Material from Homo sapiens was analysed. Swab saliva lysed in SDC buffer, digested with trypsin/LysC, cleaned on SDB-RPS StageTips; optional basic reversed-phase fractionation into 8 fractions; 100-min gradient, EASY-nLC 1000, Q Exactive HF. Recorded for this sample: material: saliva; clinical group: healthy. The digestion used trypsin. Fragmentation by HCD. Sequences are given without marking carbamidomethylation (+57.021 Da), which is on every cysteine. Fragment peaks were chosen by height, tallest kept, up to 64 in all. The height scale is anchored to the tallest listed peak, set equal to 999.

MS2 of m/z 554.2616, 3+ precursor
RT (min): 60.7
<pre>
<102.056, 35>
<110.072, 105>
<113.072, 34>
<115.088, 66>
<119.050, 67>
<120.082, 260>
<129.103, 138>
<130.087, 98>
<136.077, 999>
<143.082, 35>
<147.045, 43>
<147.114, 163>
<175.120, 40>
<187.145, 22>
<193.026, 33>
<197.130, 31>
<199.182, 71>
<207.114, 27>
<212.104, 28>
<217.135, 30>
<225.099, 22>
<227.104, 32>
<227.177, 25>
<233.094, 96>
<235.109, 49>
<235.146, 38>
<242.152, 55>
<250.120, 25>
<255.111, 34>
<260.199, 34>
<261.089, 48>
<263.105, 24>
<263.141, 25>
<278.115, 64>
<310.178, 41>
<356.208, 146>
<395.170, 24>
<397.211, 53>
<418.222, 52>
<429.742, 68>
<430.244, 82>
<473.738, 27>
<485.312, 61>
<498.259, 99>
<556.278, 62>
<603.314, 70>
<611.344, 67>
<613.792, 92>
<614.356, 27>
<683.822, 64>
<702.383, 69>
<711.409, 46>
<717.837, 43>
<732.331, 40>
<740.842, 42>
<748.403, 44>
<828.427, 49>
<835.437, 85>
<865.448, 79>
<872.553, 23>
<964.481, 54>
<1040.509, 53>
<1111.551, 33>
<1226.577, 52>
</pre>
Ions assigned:
147.11	y1
310.18	y2
397.21	y3
498.26	y4
611.34	y5
748.40	y6
835.44	y7
418.22	y7^2
964.48	y8
1111.55	y9
556.28	y9^2
1226.58	y10
613.79	y10^2
278.12	b2
129.10	y1-H2O
130.09	y1-NH3
473.74	y8-H2O^2
683.82	y11-NH3^2
740.84	y12-NH3^2
261.09	b2-NH3
250.12	a2
225.10	int SH
235.11	int DF-CO
263.11	int DF
102.06	imm(E)
110.07	imm(H)
120.08	imm(F)
136.08	imm(Y)
Candidates: {"YNR[Deamidated]DFESHITSYK": 0.90, "YN[Deamidated]RDFESHITSYK": 0.05}
Calculated mass: 1659.7529 Da | Error: +6.1 ppm | Explained intensity: 62% | Neutral mass: 1659.763 Da | Order not shown by the fragments: Y1-N2